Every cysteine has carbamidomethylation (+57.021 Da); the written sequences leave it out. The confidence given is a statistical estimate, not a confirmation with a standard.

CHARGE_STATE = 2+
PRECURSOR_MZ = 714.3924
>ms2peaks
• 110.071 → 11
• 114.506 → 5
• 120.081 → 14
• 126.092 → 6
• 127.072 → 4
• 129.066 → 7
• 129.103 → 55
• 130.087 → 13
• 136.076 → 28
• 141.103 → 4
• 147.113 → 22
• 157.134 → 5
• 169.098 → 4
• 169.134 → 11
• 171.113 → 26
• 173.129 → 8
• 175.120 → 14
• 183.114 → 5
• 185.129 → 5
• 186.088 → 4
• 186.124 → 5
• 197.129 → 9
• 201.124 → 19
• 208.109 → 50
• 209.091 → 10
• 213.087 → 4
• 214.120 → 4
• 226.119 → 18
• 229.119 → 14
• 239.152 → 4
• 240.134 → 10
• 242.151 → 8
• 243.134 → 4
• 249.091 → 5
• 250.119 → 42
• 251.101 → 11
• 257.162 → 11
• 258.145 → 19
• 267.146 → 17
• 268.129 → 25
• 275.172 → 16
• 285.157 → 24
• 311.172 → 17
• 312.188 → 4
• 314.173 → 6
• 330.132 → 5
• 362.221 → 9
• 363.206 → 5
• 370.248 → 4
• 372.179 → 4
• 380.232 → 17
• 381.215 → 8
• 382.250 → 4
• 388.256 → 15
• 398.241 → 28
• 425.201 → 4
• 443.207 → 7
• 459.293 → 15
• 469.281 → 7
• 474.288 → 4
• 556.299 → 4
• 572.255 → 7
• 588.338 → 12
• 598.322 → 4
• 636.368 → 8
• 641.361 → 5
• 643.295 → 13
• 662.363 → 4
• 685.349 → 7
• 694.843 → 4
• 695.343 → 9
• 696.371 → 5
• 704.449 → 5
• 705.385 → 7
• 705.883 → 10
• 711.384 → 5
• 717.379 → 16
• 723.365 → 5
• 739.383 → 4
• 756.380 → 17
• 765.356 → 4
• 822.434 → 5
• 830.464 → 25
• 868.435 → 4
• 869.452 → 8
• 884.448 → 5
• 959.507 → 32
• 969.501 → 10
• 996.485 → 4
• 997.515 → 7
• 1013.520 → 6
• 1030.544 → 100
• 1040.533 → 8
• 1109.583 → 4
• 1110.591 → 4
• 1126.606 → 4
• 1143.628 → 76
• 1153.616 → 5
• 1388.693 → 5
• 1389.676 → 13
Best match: EIEAEIQALRQK (low, 55%)
Peak identities:
129.103,y(1)-H2O
130.087,y(1)-NH3
147.113,y(1)
243.134,b(2)
257.162,y(2)-H2O
258.145,y(2)-NH3
275.172,y(2)
372.179,b(3)
425.201,b(4)-H2O
443.207,b(4)
572.255,b(5)
641.361,y(11)-NH3(2+)
685.349,b(6)
705.385,parent-H2O(2+)
705.883,parent-NH3(2+)
884.448,b(8)
997.515,b(9)
1153.616,b(10)

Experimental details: Species: Homo sapiens. The sample: material: integrin adhesion complexes from keratinocytes; time: 72 h culture; extract: DTBP-crosslinked integrin adhesion complex isolation, in-gel trypsin digestion. Protein cleavage by trypsin. Instrument: Q Exactive HF.